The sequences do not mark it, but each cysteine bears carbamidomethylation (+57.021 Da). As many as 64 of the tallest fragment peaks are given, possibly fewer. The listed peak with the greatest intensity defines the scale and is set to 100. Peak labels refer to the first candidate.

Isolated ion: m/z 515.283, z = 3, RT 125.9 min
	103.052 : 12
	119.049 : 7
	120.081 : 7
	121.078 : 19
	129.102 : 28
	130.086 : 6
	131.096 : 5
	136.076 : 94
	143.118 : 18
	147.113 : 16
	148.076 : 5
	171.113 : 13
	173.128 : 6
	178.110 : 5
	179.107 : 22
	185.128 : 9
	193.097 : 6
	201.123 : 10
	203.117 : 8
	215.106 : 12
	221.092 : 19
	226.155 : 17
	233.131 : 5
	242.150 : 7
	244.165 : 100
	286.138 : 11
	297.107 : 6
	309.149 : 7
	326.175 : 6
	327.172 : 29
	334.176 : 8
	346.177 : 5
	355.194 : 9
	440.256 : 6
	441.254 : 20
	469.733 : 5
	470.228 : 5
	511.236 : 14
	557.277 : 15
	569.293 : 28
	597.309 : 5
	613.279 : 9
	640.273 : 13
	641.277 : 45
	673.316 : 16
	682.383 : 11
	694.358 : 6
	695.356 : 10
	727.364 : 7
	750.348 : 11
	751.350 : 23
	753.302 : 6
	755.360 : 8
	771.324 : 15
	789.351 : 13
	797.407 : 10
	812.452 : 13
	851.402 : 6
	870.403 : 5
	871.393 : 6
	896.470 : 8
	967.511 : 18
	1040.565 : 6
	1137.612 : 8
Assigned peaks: {"244.165": "y2", "136.076": "imm. Y", "129.102": "y1-H2O", "569.293": "int PEKVD", "221.092": "b2", "226.155": "y2-H2O", "147.113": "y1", "812.452": "y7", "682.383": "y13-NH3++", "286.138": "int AVD", "334.176": "b3", "242.150": "int GIA", "130.086": "y1-NH3", "1040.565": "y9", "193.097": "a2"}
Best hit: YGIAVDLPEKVDPK
Confidence: probable
Modifications: none
Calculated monoisotopic mass: 1542.8294 Da
Share of listed intensity explained: 41%
Bonds covered: 6 of 13
Precursor neutral mass: 1542.827 Da

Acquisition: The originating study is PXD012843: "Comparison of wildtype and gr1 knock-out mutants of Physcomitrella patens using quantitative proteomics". Species: Physcomitrium patens. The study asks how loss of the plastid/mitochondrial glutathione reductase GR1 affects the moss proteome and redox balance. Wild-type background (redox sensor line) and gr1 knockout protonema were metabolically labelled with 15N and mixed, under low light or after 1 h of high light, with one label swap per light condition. Experimental condition: material: protonema; treatment: low light; mixed genotypes: wild type background (plastid roGFP2 sensor line) and gr1 knockout. For digestion, trypsin was used. Run on Q Exactive, fragmented with HCD.